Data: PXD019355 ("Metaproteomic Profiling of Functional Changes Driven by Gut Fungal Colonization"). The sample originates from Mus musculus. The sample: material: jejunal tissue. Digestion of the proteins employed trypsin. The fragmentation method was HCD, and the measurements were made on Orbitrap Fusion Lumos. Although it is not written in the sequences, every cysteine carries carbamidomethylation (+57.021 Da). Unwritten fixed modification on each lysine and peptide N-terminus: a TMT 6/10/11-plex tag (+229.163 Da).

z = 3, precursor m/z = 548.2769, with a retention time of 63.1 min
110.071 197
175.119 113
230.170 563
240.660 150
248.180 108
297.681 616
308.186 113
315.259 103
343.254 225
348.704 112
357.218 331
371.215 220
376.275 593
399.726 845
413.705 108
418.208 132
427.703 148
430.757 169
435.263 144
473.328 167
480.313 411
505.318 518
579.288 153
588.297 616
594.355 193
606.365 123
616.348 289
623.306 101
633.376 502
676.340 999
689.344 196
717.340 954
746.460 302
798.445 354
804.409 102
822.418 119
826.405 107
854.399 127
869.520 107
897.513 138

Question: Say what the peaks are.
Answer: 175.119 y1 +R, 579.288 y5, 676.340 y6 +P, 588.297 b3 +WGD, 717.340 b4 +E, 854.399 b5 +H, 427.703 b5 2+, 418.208 y3-NH3, 689.344 a4, 826.405 a5, 110.071 imm(H), 230.170 cleaved tag

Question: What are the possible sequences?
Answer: WGDEHIPGSPYR, high
Probably co-isolated: IHNFGVIQEK, charge 3, m/z 548.33; its peaks: 376.275 y1, 480.313 b2, 505.318 y2, 594.355 b3, 633.376 y3, 746.460 y4, 798.445 b5, 897.513 b6